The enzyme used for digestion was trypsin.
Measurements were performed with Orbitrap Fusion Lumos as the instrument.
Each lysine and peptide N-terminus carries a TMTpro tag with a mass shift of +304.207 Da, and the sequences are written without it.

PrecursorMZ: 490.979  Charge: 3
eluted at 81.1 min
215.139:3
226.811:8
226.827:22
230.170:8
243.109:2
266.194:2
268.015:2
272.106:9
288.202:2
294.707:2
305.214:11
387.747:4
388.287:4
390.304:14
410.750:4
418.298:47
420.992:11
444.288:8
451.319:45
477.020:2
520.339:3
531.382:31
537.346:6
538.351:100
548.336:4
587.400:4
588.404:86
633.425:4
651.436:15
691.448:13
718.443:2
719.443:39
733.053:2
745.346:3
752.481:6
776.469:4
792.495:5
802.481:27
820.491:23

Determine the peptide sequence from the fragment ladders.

The precursor at m/z 490.979 with charge 3+ has a neutral mass of 1469.915 Da.

y series, read from the C-terminus, beginning at water plus a proton (19.018):
y1 451.319: +432.301 = K(+304.21)
y2 538.351: +87.032 = S
y3 651.436: +113.085 = L/I
y4 752.481: +101.045 = T
From: last y ion; to: whole peptide (MH+); difference: 718.44 = a gap (residues unknown)

Start at 1.007 (a proton) and follow the b series from the N-terminus:
b1 418.298: +417.291 = L/I with the terminal +304.21
b2 531.382: +113.084 = L/I
b3 588.404: +57.022 = G
b4 719.443: +131.039 = M
b5 820.491: +101.048 = T
From the last b ion up to MH+ less water: 632.42 = a gap (residues unknown)

The sequence assigned to this spectrum is ILGMTLSK, and its computed mass is 1469.914 Da. Note that the steps do not separate L from I.

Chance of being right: 99%
Ion assignments: 215.14 is int(TL), 305.21 is tag ion, 390.30 is a1, 418.30 is b1, 451.32 is y1, 520.34 is y2-H2O, 531.38 is b2, 538.35 is y2, 588.40 is b3, 633.43 is y3-H2O, 651.44 is y3, 691.45 is a4, 719.44 is b4, 752.48 is y4, 792.50 is a5, 802.48 is b5-H2O, 820.49 is b5